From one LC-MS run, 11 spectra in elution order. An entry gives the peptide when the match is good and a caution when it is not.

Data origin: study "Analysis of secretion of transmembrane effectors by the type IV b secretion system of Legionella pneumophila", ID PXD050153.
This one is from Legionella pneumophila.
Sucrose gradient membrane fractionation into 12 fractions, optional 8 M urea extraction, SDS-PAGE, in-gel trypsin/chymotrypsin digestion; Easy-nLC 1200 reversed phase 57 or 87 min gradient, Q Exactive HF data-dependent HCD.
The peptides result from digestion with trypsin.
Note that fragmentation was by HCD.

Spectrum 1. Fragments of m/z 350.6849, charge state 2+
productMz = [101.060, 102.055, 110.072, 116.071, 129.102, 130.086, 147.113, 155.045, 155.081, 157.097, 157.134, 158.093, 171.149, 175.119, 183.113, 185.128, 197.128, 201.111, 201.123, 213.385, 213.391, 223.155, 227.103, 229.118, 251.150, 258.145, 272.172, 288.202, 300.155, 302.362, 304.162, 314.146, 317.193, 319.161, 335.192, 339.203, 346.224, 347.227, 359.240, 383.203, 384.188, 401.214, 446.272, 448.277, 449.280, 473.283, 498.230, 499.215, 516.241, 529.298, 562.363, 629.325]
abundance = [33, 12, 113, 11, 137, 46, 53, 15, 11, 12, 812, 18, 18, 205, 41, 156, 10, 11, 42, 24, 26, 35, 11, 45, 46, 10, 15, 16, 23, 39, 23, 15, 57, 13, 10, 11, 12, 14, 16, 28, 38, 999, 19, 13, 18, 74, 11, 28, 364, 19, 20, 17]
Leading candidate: GNPIDGK - uncertain, 45%
Matched peaks: 147.113 y1, 319.161 y3, 529.298 y5, 129.102 y1-H2O, 130.086 y1-NH3, 155.045 b2-NH3

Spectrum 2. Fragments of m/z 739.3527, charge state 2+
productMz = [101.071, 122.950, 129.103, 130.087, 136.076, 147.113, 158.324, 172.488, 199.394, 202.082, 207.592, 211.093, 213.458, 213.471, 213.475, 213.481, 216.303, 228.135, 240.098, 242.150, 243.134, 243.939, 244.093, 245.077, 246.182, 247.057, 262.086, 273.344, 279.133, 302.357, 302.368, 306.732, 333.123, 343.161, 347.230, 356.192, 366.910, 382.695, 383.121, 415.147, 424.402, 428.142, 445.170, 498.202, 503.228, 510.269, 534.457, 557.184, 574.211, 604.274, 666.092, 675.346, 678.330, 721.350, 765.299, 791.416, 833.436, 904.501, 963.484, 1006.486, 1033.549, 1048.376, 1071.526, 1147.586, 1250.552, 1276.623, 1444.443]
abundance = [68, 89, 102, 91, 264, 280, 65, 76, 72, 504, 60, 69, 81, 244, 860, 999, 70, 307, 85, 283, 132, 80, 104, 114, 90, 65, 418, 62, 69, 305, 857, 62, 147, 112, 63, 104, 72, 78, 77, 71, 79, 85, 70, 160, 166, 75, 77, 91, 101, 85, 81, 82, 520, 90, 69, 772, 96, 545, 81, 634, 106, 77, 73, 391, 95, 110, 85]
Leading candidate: SNENEIISN(deam)ETVK - probable, 95%
Protein match: Lon protease (lon, A0A128JGR0) | Taxon: Legionella pneumophila
Matched peaks: 147.113 y1, 246.182 y2, 347.230 y3, 678.330 y6, 791.416 y7, 904.501 y8, 1033.549 y9, 1147.586 y10, 1276.623 y11, 202.082 b2, 445.170 b4, 574.211 b5, 129.103 y1-H2O, 130.087 y1-NH3, 428.142 b4-NH3, 557.184 b5-NH3

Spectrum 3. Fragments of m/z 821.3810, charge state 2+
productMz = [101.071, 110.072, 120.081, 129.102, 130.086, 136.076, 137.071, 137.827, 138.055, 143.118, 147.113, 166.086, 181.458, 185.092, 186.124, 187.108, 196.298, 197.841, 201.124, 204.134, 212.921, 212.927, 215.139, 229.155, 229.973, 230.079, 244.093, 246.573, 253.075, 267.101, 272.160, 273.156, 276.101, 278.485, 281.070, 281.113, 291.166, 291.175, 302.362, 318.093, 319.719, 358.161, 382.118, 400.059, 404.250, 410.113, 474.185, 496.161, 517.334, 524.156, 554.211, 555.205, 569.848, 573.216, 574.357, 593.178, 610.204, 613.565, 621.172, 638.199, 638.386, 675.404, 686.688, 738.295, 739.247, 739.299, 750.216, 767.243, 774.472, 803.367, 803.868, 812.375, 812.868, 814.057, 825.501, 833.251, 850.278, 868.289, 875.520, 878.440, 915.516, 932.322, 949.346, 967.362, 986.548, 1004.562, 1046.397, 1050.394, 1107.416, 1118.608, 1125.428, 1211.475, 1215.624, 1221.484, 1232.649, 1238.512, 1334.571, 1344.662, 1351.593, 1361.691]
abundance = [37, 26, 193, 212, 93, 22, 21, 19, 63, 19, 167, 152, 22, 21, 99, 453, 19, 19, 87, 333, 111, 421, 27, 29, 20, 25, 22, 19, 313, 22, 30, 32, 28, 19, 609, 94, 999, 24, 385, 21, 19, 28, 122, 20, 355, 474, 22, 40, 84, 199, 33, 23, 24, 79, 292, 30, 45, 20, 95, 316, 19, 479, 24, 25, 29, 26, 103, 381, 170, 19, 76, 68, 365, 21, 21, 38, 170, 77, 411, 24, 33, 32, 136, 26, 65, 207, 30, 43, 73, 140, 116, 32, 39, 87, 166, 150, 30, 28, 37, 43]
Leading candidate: C(pyrocam)HENNETVTGLISGK - favoured, 75%
Matched peaks: 147.113 y1, 204.134 y2, 291.166 y3, 404.250 y4, 517.334 y5, 574.357 y6, 675.404 y7, 774.472 y8, 875.520 y9, 1004.562 y10, 1118.608 y11, 1232.649 y12, 1361.691 y13, 281.070 b2, 410.113 b3, 524.156 b4, 638.199 b5, 767.243 b6, 868.289 b7, 967.362 b8, 1125.428 b10, 1238.512 b11, 1351.593 b12, 129.102 y1-H2O, 130.086 y1-NH3, 186.124 y2-H2O, 187.108 y2-NH3, 273.156 y3-H2O, 986.548 y10-H2O, 1215.624 y12-NH3, 1344.662 y13-NH3, 621.172 b5-NH3, 750.216 b6-NH3, 850.278 b7-H2O, 949.346 b8-H2O, 1050.394 b9-H2O, 1107.416 b10-H2O, 554.211 b10-H2O++, 1221.484 b11-NH3, 1334.571 b12-NH3, 253.075 a2, 382.118 a3, 496.161 a4, 610.204 a5, 739.247 a6, 812.375 prec-H2O++, 812.868 prec-NH3++, 201.124 TV internal, 244.093 EN internal, 272.160 TGL internal, 110.072 immonium H

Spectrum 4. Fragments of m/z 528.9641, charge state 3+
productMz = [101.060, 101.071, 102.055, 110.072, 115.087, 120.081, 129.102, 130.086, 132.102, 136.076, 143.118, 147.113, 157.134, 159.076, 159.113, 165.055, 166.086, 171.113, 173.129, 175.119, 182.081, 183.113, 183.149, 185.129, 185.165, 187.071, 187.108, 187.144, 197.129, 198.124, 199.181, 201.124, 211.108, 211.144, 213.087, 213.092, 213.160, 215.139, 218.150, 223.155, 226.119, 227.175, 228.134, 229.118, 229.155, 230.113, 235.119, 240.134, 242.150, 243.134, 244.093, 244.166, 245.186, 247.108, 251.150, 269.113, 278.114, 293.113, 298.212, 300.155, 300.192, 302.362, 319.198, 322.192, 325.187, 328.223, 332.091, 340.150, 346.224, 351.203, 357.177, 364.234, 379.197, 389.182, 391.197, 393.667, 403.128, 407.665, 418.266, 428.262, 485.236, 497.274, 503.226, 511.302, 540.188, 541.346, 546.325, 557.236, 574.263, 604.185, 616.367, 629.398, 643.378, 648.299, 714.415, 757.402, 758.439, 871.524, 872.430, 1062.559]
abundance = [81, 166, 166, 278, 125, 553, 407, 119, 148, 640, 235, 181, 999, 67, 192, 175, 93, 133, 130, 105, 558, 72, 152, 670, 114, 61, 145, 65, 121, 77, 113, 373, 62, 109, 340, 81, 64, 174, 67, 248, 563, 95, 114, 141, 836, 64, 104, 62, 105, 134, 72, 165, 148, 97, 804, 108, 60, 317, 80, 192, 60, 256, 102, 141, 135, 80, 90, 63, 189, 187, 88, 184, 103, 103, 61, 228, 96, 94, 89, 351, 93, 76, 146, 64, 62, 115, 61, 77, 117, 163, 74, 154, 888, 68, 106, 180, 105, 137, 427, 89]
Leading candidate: ALLPQYNAAPQVTAK - secure, 99%
Protein match: Protein HflK (hflK, A0A378K252) | Taxon: Legionella pneumophila | Specificity: one end was not made by the enzyme
Matched peaks: 147.113 y1, 218.150 y2, 319.198 y3, 418.266 y4, 546.325 y5, 643.378 y6, 322.192 y6++, 714.415 y7, 1062.559 y10, 185.129 b2, 298.212 b3, 129.102 y1-H2O, 130.086 y1-NH3, 201.124 y2-NH3, 157.134 a2, 240.134 AAP internal, 325.187 PQV internal, 389.182 PQY internal, 497.274 PQVTA internal, 503.226 PQYN internal, 574.263 PQYNA internal, 101.071 immonium Q, 136.076 immonium Y

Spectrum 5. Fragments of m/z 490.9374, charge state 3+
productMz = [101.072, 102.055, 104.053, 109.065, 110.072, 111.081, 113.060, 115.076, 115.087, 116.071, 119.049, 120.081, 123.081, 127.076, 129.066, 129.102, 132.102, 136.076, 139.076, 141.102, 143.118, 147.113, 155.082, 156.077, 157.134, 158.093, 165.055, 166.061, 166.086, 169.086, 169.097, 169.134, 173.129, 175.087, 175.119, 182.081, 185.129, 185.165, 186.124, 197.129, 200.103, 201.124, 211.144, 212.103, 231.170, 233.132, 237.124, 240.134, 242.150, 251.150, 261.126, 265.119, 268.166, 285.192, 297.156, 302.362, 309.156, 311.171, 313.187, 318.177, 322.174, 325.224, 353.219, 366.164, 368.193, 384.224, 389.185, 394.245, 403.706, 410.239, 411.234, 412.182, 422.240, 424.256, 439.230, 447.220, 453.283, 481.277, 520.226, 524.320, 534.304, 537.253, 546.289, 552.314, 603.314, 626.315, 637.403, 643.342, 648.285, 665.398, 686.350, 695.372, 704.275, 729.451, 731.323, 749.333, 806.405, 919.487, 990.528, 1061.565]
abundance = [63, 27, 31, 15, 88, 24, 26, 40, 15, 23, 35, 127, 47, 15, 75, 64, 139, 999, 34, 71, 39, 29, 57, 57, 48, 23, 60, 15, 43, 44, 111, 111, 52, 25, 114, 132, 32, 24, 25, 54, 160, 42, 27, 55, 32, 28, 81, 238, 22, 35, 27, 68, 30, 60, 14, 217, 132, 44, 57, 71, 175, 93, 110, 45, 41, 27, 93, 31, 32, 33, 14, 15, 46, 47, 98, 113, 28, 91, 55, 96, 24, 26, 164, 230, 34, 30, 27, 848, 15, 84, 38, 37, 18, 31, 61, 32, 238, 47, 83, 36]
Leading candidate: AGALPAAIYPVEE(me)R - probable, 85%
Protein match: Protein translocase subunit SecD (secD, A0A128WSD9) | Taxon: Legionella pneumophila
Matched peaks: 175.119 y1, 318.177 y2, 447.220 y3, 546.289 y4, 643.342 y5, 322.174 y5++, 806.405 y6, 403.706 y6++, 919.487 y7, 990.528 y8, 1061.565 y9, 129.066 b2, 200.103 b3, 313.187 b4, 410.239 b5, 481.277 b6, 552.314 b7, 665.398 b8, 158.093 y1-NH3, 626.315 y5-NH3, 534.304 b7-H2O, 101.072 a2, 285.192 a4, 453.283 a6, 524.320 a7, 637.403 a8, 141.102 PA-CO internal, 157.134 AL-CO internal, 169.097 PA internal, 169.134 PV-CO internal, 185.129 AL internal, 197.129 PV internal, 211.144 LP internal, 240.134 PAA internal, 242.150 GAL internal, 261.126 YP internal, 353.219 ALPA internal, 102.055 immonium E, 136.076 immonium Y

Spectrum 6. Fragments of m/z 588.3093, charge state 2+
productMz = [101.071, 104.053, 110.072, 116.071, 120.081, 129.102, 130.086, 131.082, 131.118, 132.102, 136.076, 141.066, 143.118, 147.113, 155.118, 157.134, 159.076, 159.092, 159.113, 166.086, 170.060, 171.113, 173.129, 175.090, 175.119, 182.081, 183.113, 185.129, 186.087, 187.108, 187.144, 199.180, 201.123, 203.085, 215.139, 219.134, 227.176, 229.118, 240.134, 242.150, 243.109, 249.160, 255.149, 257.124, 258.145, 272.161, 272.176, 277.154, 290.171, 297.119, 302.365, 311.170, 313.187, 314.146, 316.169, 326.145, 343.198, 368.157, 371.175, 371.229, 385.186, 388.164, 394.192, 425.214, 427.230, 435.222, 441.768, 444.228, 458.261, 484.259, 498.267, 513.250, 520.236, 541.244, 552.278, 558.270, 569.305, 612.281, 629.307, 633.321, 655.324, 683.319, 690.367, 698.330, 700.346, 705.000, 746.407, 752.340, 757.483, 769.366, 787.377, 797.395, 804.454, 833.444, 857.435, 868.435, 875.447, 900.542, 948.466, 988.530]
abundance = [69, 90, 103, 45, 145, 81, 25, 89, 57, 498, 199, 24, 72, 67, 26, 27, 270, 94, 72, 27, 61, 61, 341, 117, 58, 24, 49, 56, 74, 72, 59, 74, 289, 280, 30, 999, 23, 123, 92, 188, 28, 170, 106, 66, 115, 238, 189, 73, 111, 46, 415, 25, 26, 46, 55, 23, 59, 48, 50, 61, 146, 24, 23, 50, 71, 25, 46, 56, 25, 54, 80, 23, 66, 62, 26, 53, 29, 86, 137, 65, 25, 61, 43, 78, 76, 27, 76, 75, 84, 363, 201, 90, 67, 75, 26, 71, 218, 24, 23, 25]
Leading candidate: MALQNAASVASL - secure, 99%
Specificity: one end was not made by the enzyme
Matched peaks: 132.102 y1, 219.134 y2, 290.171 y3, 203.085 b2, 316.169 b3, 444.228 b4, 558.270 b5, 629.307 b6, 700.346 b7, 787.377 b8, 201.123 y2-H2O, 272.161 y3-H2O, 371.229 y4-H2O, 458.261 y5-H2O, 541.244 b5-NH3, 612.281 b6-NH3, 683.319 b7-NH3, 769.366 b8-H2O, 868.435 b9-H2O, 175.090 a2, 240.134 ASV-H2O internal, 257.124 NAA internal, 258.145 ASV internal, 313.187 ALQ internal, 314.146 QNA internal, 385.186 QNAA internal, 427.230 ALQN internal, 101.071 immonium Q, 104.053 immonium M

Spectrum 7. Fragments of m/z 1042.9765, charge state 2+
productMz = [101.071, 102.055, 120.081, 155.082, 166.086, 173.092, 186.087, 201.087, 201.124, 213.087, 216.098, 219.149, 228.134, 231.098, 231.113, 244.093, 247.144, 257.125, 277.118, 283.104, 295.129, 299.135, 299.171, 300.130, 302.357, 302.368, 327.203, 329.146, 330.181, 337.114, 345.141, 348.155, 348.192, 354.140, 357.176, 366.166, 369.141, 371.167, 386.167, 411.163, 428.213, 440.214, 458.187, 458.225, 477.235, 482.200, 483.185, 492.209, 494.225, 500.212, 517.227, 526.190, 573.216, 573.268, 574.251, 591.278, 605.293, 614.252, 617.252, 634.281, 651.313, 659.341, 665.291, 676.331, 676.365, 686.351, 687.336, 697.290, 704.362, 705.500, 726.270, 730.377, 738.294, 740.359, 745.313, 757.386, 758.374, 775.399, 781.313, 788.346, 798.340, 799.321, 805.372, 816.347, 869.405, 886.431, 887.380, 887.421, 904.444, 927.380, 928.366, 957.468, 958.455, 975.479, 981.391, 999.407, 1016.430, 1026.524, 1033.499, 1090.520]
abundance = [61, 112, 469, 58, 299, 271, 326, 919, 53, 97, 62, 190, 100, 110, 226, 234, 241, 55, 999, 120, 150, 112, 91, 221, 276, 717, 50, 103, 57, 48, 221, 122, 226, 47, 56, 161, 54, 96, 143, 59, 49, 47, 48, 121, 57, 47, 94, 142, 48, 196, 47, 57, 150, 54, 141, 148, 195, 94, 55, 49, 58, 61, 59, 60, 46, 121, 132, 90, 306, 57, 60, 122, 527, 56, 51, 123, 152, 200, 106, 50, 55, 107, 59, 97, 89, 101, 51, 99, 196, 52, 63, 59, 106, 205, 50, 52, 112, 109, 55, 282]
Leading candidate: VFTENLAEATTNENGQAEF - secure, 99%
Specificity: one end was not made by the enzyme
Matched peaks: 166.086 y1, 295.129 y2, 366.166 y3, 494.225 y4, 665.291 y6, 247.144 b2, 348.192 b3, 477.235 b4, 591.278 b5, 704.362 b6, 775.399 b7, 904.444 b8, 975.479 b9, 277.118 y2-H2O, 348.155 y3-H2O, 330.181 b3-H2O, 573.268 b5-H2O, 574.251 b5-NH3, 686.351 b6-H2O, 687.336 b6-NH3, 757.386 b7-H2O, 758.374 b7-NH3, 886.431 b8-H2O, 887.421 b8-NH3, 957.468 b9-H2O, 958.455 b9-NH3, 219.149 a2, 676.365 a6, 257.125 GQA internal, 299.171 NLA internal, 300.130 NGQ internal, 329.146 QAE internal, 345.141 TEN internal, 357.176 ENL internal, 371.167 NGQA internal, 386.167 GQAE internal, 428.213 ENLA internal, 458.225 TENL internal, 492.209 FTEN internal, 101.071 immonium Q, 102.055 immonium E, 120.081 immonium F

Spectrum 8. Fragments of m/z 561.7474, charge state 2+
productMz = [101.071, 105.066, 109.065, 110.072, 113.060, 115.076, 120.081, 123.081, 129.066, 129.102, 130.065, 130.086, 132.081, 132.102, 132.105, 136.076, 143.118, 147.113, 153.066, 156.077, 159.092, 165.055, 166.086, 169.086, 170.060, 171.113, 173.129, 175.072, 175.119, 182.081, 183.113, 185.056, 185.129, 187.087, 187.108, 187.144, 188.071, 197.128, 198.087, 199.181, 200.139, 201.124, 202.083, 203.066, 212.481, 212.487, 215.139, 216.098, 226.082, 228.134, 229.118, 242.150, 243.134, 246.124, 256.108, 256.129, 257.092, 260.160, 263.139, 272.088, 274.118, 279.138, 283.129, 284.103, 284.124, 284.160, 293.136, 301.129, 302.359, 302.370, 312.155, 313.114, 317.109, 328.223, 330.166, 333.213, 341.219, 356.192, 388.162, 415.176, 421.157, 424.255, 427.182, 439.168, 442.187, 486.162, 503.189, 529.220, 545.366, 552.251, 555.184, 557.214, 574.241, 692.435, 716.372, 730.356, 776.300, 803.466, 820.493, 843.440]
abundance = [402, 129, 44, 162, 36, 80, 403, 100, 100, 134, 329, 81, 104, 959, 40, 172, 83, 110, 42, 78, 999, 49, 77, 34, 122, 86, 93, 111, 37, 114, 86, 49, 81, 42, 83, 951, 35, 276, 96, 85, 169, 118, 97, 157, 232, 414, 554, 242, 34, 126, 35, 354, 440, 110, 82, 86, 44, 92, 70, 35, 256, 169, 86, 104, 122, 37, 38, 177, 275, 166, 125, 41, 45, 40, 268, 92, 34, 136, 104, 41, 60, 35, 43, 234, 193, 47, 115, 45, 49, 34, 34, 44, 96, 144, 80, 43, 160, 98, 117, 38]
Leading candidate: WSWNSDSQL - secure, 99%
Specificity: one end was not made by the enzyme
Matched peaks: 132.102 y1, 260.160 y2, 274.118 b2, 574.241 b4, 776.300 b6, 242.150 y2-H2O, 243.134 y2-NH3, 330.166 y3-NH3, 256.108 b2-H2O, 442.187 b3-H2O, 557.214 b4-NH3, 246.124 a2, 317.109 NSD internal, 388.162 SWN internal, 503.189 WNSD internal, 101.071 immonium Q, 159.092 immonium W

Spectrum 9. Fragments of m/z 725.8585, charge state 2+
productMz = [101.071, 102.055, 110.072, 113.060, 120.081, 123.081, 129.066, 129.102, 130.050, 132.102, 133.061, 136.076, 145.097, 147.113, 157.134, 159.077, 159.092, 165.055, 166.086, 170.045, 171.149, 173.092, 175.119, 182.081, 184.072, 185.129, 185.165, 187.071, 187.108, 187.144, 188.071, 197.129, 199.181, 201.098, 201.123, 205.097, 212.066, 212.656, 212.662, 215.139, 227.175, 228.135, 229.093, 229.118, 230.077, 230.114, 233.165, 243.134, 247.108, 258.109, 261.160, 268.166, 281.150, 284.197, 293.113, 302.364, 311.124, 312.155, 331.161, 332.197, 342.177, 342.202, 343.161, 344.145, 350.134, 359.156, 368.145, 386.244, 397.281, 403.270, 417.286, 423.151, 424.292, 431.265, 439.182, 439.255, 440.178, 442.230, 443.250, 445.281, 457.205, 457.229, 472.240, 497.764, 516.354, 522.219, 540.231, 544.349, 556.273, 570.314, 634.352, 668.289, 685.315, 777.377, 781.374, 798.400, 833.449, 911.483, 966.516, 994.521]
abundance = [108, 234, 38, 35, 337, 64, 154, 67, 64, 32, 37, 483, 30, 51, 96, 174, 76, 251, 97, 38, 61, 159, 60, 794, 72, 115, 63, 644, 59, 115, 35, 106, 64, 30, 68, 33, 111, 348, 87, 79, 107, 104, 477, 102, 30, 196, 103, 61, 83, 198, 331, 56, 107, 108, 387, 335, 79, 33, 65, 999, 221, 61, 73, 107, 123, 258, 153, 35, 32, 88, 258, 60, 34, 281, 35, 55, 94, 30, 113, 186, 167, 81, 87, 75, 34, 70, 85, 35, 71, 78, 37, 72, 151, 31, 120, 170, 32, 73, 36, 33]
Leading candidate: NNIDVELLTAGEY - secure, 99%
Specificity: one end was not made by the enzyme
Matched peaks: 182.081 y1, 311.124 y2, 368.145 y3, 439.182 y4, 540.231 y5, 229.093 b2, 342.177 b3, 457.205 b4, 556.273 b5, 685.315 b6, 798.400 b7, 911.483 b8, 293.113 y2-H2O, 350.134 y3-H2O, 522.219 y5-H2O, 212.066 b2-NH3, 440.178 b4-NH3, 668.289 b6-NH3, 781.374 b7-NH3, 201.098 a2, 230.114 TAG internal, 258.109 AGE internal, 342.202 VEL internal, 343.161 NID internal, 344.145 DVE internal, 359.156 TAGE internal, 442.230 NIDV internal, 457.229 IDVE internal, 102.055 immonium E, 136.076 immonium Y

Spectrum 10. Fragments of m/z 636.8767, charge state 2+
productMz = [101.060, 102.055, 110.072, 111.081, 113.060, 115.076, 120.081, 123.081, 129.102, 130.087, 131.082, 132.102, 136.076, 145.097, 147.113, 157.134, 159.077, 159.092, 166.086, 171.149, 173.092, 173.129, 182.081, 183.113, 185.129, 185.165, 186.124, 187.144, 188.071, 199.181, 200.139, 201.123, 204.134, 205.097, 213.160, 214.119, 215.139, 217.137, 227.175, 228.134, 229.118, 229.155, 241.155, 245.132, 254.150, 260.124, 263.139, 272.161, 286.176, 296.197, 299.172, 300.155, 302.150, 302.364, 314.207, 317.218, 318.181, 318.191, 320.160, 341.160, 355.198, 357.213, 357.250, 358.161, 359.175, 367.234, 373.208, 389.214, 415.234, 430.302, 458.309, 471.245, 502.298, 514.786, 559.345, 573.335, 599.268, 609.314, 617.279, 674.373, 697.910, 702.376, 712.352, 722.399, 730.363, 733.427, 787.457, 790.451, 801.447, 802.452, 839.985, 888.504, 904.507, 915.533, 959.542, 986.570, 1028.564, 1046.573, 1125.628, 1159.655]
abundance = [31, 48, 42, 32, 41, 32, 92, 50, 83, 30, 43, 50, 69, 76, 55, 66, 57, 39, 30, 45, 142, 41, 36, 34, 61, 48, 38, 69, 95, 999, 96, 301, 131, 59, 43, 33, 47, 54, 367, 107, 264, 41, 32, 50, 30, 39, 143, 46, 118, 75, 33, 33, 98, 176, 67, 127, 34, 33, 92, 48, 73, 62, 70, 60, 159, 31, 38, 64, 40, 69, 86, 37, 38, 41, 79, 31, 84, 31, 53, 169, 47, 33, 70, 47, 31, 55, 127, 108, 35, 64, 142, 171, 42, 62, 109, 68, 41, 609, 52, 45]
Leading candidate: LLSATIDEILGK - secure, 99%
Specificity: one end was not made by the enzyme
Matched peaks: 147.113 y1, 204.134 y2, 317.218 y3, 430.302 y4, 559.345 y5, 674.373 y6, 787.457 y7, 888.504 y8, 959.542 y9, 1046.573 y10, 1159.655 y11, 227.175 b2, 314.207 b3, 129.102 y1-H2O, 130.087 y1-NH3, 186.124 y2-H2O, 1028.564 y10-H2O, 514.786 y10-H2O++, 296.197 b3-H2O, 367.234 b4-H2O, 199.181 a2, 254.150 LSA-H2O internal, 260.124 SAT internal, 272.161 LSA internal, 286.176 ATI internal, 358.161 IDE internal, 373.208 LSAT internal, 471.245 IDEI internal, 102.055 immonium E

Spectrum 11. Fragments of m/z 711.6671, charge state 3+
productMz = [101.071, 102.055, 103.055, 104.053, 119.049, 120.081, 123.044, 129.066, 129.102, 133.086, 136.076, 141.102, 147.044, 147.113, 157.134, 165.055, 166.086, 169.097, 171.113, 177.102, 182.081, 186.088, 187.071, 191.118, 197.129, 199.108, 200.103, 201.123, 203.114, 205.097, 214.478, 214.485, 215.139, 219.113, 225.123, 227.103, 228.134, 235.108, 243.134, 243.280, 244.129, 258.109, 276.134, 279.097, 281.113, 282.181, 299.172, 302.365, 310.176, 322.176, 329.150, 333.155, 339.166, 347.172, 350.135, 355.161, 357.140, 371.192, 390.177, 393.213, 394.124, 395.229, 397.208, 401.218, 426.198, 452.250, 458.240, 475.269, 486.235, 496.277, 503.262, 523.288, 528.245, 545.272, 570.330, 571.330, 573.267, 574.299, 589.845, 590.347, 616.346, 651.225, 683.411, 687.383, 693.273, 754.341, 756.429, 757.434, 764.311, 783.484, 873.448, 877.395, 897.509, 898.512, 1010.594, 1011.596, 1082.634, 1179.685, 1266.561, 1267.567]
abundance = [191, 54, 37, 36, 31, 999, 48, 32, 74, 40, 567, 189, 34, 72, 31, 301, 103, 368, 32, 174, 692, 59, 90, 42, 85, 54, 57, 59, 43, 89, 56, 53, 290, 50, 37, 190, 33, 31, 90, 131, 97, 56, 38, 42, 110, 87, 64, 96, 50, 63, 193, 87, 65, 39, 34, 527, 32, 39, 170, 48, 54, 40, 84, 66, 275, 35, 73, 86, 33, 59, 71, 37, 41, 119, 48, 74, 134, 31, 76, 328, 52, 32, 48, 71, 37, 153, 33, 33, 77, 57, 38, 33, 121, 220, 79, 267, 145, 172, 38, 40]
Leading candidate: GFQGILAGEYDDLPEQAFY - secure, 99%
Protein match: ATP synthase subunit beta (atpD, Q5ZRA1) | Taxon: Legionella pneumophila | Specificity: one end was not made by the enzyme
Matched peaks: 182.081 y1, 329.150 y2, 528.245 y4, 754.341 y6, 205.097 b2, 333.155 b3, 390.177 b4, 503.262 b5, 616.346 b6, 687.383 b7, 873.448 b9, 1266.561 b12, 486.235 b5-NH3, 177.102 a2, 475.269 a5, 258.109 AGE internal, 299.172 QGI internal, 347.172 QAF internal, 350.135 GEY internal, 355.161 PEQ internal, 371.192 LAGE internal, 394.124 YDD internal, 426.198 PEQA internal, 573.267 PEQAF internal, 101.071 immonium Q, 102.055 immonium E, 120.081 immonium F, 136.076 immonium Y, 1267.567 b12 iso1